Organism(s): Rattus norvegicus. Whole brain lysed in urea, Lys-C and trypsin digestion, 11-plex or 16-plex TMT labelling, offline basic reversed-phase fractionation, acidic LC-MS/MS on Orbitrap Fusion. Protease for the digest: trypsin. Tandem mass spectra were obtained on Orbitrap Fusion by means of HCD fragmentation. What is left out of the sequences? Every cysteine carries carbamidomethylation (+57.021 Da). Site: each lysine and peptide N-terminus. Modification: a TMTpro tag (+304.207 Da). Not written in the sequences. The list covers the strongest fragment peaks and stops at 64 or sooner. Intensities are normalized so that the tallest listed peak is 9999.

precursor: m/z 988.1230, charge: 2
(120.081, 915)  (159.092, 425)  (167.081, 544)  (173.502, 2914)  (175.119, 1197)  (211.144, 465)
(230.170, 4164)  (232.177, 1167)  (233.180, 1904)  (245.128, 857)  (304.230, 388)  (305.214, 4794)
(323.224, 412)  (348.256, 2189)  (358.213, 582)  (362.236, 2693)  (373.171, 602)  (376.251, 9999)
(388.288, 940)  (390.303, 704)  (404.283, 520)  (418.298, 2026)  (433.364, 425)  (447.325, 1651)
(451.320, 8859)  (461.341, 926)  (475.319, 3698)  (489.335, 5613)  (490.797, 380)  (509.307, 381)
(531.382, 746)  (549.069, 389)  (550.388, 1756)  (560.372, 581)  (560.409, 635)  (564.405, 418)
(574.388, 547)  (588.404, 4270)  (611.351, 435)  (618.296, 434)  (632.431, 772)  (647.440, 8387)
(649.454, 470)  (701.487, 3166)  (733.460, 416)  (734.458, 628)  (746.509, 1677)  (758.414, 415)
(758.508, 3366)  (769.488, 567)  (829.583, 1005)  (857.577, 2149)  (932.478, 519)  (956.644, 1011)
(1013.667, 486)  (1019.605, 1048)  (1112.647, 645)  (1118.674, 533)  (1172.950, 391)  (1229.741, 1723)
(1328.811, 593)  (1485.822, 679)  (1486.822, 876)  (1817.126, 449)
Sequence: GILLGVVGTDVPVK
Confidence: 0.99
Could also be: none found
Monoisotopic mass: 1974.2374 Da; Precursor error: -3.0 ppm; Intensity explained: 52%; Backbone bonds with an ion: 12 of 13; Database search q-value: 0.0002; Protein: Voltage-dependent calcium channel subunit alpha-2/delta-3 (Cacna2d3, Q8CFG5); Protein positions: 488-501; Observed mass: 1974.231 Da
Identified fragments:
(120.081, 915)[unknown]  (159.092, 425)[unknown]  (167.081, 544)[unknown]  (173.502, 2914)[unknown]  (175.119, 1197)[unknown]  (211.144, 465)[unknown]
(230.170, 4164)[unknown]  (232.177, 1167)[unknown]  (233.180, 1904)[unknown]  (245.128, 857)[unknown]  (304.230, 388)[unknown]  (305.214, 4794)[whole tag]
(323.224, 412)[unknown]  (348.256, 2189)[unknown]  (358.213, 582)[unknown]  (362.236, 2693)[b1]  (373.171, 602)[internal VGTD]  (376.251, 9999)[unknown]
(388.288, 940)[unknown]  (390.303, 704)[unknown]  (404.283, 520)[unknown]  (418.298, 2026)[unknown]  (433.364, 425)[unknown]  (447.325, 1651)[a2]
(451.320, 8859)[y1]  (461.341, 926)[unknown]  (475.319, 3698)[b2]  (489.335, 5613)[unknown]  (490.797, 380)[unknown]  (509.307, 381)[unknown]
(531.382, 746)[unknown]  (549.069, 389)[unknown]  (550.388, 1756)[y2]  (560.372, 581)[unknown]  (560.409, 635)[a3]  (564.405, 418)[unknown]
(574.388, 547)[unknown]  (588.404, 4270)[b3]  (611.351, 435)[unknown]  (618.296, 434)[unknown]  (632.431, 772)[unknown]  (647.440, 8387)[y3]
(649.454, 470)[unknown]  (701.487, 3166)[b4]  (733.460, 416)[unknown]  (734.458, 628)[unknown]  (746.509, 1677)[y4]  (758.414, 415)[unknown]
(758.508, 3366)[b5]  (769.488, 567)[unknown]  (829.583, 1005)[a6]  (857.577, 2149)[b6]  (932.478, 519)[unknown]  (956.644, 1011)[b7]
(1013.667, 486)[b8]  (1019.605, 1048)[y7]  (1112.647, 645)[unknown]  (1118.674, 533)[y8]  (1172.950, 391)[unknown]  (1229.741, 1723)[b10]
(1328.811, 593)[b11]  (1485.822, 679)[unknown]  (1486.822, 876)[unknown]  (1817.126, 449)[unknown]